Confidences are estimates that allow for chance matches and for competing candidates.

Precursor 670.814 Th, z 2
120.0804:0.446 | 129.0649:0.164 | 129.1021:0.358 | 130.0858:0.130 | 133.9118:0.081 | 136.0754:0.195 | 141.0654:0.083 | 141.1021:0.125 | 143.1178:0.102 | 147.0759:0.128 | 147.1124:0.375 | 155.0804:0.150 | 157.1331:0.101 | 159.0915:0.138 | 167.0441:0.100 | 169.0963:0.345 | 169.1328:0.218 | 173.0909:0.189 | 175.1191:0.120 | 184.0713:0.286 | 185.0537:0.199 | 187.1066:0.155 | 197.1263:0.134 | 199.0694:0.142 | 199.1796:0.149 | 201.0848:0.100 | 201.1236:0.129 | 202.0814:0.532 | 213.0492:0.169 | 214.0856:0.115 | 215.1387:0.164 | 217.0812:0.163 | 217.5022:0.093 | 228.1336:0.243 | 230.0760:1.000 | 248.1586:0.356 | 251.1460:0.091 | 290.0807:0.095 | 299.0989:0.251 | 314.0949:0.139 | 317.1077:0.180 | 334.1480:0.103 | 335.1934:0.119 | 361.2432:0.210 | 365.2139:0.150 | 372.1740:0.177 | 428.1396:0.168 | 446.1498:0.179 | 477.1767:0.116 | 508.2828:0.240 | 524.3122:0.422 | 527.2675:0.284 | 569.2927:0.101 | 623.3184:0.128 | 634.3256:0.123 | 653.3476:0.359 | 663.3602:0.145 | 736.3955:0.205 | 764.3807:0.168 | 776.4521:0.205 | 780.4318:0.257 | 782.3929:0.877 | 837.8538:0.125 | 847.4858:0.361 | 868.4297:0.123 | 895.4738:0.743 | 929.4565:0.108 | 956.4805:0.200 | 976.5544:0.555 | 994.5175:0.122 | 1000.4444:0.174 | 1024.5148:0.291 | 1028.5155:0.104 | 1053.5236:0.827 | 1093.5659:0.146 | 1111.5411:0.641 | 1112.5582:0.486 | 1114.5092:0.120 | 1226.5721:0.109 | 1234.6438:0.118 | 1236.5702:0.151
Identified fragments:
* 147.1124 = y1
* 248.1586 = y2
* 361.2432 = y3
* 653.3476 = y5
* 782.3929 = y6
* 895.4738 = y7
* 1024.5148 = y8
* 1111.5411 = y9
* 1226.5721 = y10
* 230.0760 = b2
* 317.1077 = b3
* 446.1498 = b4
* 129.1021 = y1-H2O
* 130.0858 = y1-NH3
* 764.3807 = y6-H2O
* 213.0492 = b2-NH3
* 299.0989 = b3-H2O
* 428.1396 = b4-H2O
* 202.0814 = a2
* 372.1740 = internal EIE
* 136.0754 = imm Y
Peptide: NDSEIEEYLTK (prob. 0.99)
Elemental formula: C57H89N13O24 | Share of listed intensity explained: 40% | From protein: SUMO-activating enzyme subunit aos-1 (aos-1, Q17820) | Organism: Caenorhabditis elegans | Residues whose order the peaks leave open: E7-Y8

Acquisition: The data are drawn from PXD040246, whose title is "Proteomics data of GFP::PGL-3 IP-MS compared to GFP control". The origin of the sample is Caenorhabditis elegans. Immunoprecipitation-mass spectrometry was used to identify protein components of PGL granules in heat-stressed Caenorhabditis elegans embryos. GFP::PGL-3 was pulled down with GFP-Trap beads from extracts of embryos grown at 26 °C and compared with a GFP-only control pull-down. The sample: material: embryos; treatment: heat stress (26 °C); extract: GFP-Trap immunoprecipitation. The sample was digested using trypsin. The instrument was Orbitrap Exploris 480, and the fragmentation method was HCD.